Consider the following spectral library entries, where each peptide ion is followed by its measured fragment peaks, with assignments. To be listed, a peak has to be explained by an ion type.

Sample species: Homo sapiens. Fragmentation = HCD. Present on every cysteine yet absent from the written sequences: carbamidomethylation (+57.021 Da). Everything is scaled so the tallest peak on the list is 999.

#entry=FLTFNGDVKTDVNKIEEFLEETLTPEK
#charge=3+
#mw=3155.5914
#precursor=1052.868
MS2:
120.081 41 <immonium F>
147.113 63 <y1+>
199.108 28 <int. TP>
215.139 352 <int. LT>
227.102 65 <int. PE>
243.134 545 <int. IE>
249.123 46 <int. TF>
258.145 24 <y2-H2O+>
259.091 82 <int. EE>
261.161 26 <b2+>
276.155 36 <y2+>
277.118 52 <int. EF>
355.198 30 <y3-H2O+>
372.176 309 <int. IEE>
373.209 724 <y3+>
388.150 42 <int. EEF-H2O>
390.202 49 <int. EFL>
406.161 85 <int. EEF>
474.256 430 <y4+>
519.245 192 <int. IEEF>
587.339 93 <y5+>
688.387 178 <y6+>
780.396 31 <y13-H2O++>
780.892 36 <y13-NH3++>
789.400 64 <y13++>
799.418 38 <y7-H2O+>
817.428 251 <y7+>
928.460 60 <y8-H2O+>
946.472 475 <y8+>
1041.548 26 <y9-H2O+>
1059.556 355 <y9+>
1206.621 281 <y10+>
1317.656 37 <y11-H2O+>
1335.668 273 <y11+>
1464.707 43 <y12+>
1559.777 30 <y13-H2O+>
1577.795 999 <y13+>
END
Match probability: 99%

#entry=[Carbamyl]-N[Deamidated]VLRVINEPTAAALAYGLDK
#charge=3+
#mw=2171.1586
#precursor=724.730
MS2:
129.102 181 <y1-H2O+>
136.076 76 <immonium Y>
147.112 82 <y1+>
171.113 108 <int. GL>
181.097 253 <int. PT-H2O>
199.108 164 <int. PT>
226.082 81 <int. NE-H2O>
244.092 176 <int. NE>
262.140 283 <y2+>
292.129 100 <int. AYG>
341.181 77 <int. PTAA>
375.223 87 <y3+>
412.220 87 <int. PTAAA>
432.246 340 <y4+>
449.203 88 <int. YGLD>
581.816 179 <b10-H2O++>
595.307 615 <y5+>
617.330 91 <b11-H2O++>
626.361 187 <b5+>
652.854 68 <b12-H2O++>
661.858 83 <b12++>
666.346 999 <y6+>
697.385 69 <b13++>
711.449 76 <a6+>
739.450 397 <b6+>
779.430 408 <y7+>
850.462 481 <y8+>
853.482 300 <b7+>
921.507 450 <y9+>
954.535 274 <a8+>
965.501 72 <b8-NH3+>
982.531 948 <b8+>
992.535 227 <y10+>
1093.579 76 <y11+>
END
Match probability: 99%

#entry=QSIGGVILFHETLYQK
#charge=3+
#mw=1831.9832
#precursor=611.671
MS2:
101.072 344 <a1+>
110.072 643 <immonium H>
120.081 999 <immonium F>
129.103 695 <y1-H2O+>
130.087 382 <y1-NH3+>
136.076 781 <immonium Y>
143.118 275 <int. IG-CO>
147.113 644 <y1+>
171.113 185 <int. IG>
173.129 434 <int. SI-CO>
187.144 307 <int. TL-CO>
188.103 168 <a2+>
198.088 352 <b2-H2O+>
199.181 468 <int. IL-CO>
201.124 235 <int. SI>
214.119 305 <int. GGV>
215.139 166 <int. TL>
216.098 214 <b2+>
227.176 287 <int. IL>
228.134 180 <int. IGG>
257.161 181 <y2-H2O+>
258.145 302 <y2-NH3+>
312.153 166 <b3-NH3+>
327.203 297 <int. IGGV>
438.235 219 <y3+>
459.738 290 <y7++>
524.284 307 <b6-H2O+>
533.272 193 <y8++>
589.816 187 <y9++>
605.665 284 <p-H2O+++>
632.839 225 <b12-H2O++>
637.366 236 <b7-H2O+>
646.360 157 <y10++>
652.367 169 <y5+>
750.454 150 <b8-H2O+>
752.914 342 <y13++>
781.406 244 <y6+>
809.449 176 <y14++>
918.470 384 <y7+>
1065.534 352 <y8+>
1178.631 158 <y9+>
END
Match probability: 99%